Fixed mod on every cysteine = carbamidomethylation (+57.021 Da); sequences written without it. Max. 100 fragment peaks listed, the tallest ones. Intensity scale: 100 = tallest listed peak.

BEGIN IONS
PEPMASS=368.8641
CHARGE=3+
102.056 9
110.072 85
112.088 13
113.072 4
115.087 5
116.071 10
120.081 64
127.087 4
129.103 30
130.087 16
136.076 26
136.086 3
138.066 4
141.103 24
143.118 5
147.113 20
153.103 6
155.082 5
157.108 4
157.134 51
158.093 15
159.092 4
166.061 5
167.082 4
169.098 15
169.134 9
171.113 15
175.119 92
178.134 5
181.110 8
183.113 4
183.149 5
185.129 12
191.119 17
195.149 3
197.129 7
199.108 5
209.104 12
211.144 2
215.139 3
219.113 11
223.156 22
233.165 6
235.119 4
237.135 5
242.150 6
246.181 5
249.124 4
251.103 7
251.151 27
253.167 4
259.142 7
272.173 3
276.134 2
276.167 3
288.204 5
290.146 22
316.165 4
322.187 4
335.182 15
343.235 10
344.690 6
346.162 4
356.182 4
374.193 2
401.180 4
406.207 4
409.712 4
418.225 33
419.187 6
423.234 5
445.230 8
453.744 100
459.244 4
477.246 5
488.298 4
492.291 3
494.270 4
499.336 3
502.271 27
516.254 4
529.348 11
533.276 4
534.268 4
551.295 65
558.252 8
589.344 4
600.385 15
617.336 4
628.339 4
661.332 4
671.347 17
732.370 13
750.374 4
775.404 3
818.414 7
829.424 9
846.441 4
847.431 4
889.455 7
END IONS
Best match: TPAFLREDR
Assignment confidence: 99%
Modified residues: none | Theoretical neutral mass: 1103.5724 Da | Explained intensity: 40% | Backbone bonds with an ion: 7 of 8 | Organism: Neurospora crassa | Order not shown by the fragments: L5-R6
Interpreted peaks:
102.056: immonium E
112.088: immonium R-NH3
120.081: immonium F
157.108: y1-H2O
158.093: y1-NH3
171.113: a2
175.119: y1
199.108: b2
242.150: a3
290.146: y2
316.165: int. PAF
335.182: y8+++
344.690: y5++
401.180: y3-H2O
409.712: y6-NH3++
418.225: y6++
419.187: y3
445.230: y7-NH3++
453.744: y7++
488.298: int. AFLR
502.271: y8++
671.347: y5-NH3
818.414: y6-NH3
889.455: y7-NH3

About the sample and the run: The material is from Neurospora crassa. The digesting enzyme was trypsin. The spectra were recorded on Q Exactive.